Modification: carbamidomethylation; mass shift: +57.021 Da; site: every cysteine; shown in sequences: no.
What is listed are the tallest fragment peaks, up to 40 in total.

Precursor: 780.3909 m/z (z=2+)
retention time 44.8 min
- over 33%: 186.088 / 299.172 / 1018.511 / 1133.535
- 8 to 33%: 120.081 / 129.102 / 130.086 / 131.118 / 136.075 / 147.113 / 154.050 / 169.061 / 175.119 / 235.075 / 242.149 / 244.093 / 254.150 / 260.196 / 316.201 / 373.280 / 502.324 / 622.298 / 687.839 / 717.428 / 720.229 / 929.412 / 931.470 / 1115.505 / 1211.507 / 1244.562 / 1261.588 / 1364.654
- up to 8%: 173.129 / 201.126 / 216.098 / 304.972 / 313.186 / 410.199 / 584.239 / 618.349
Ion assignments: 147.113 [y(1) +K] | 260.196 [y(2) +L] | 373.280 [y(3) +L] | 502.324 [y(4) +E] | 931.470 [y(8)] | 1018.511 [y(9) +S] | 1133.535 [y(10) +D] | 1261.588 [y(11) +Q] | 687.839 [y(12)(2+) +L] | 186.088 [b(2) +AN] | 299.172 [b(3) +L] | 129.102 [y(1)-18] | 130.086 [y(1)-17] | 1115.505 [y(10)-18] | 1244.562 [y(11)-17] | 622.298 [y(11)-18(2+)] | 169.061 [b(2)-17] | 410.199 [b(4)-17] | 216.098 [internal QD-28] | 242.149 [internal LQ] | 244.093 [internal QD]
Leading candidate: ANLQDSGEQDELLK
Estimated confidence: 0.99
Lower-ranked matches: nothing close
Modifications: none
Chemical formula: C64H106N18O27
Calculated monoisotopic mass: 1558.7475 Da
Precursor mass error: +12.7 ppm
Share of listed intensity explained: 73%
Bond coverage: 9 of 13
Source protein: Nitric oxide synthase 1 (Nos1, Q9Z0J4)
Residues: 189-202
Protein's organism: Mus musculus

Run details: Sample: Mus musculus. The study tests a simple gas-curtain device (NanoBlow) that keeps contaminant ions out of the mass spectrometer inlet during nanoLC-MS. A mouse brain tryptic digest was injected repeatedly at two peptide loads to follow contaminant build-up and peptide identifications over many injections. Experimental condition: material: brain tryptic digest; dose: 100 ng peptide injected. The peptides come from proteins digested with trypsin. Acquisition details: instrument Q Exactive, fragmentation HCD.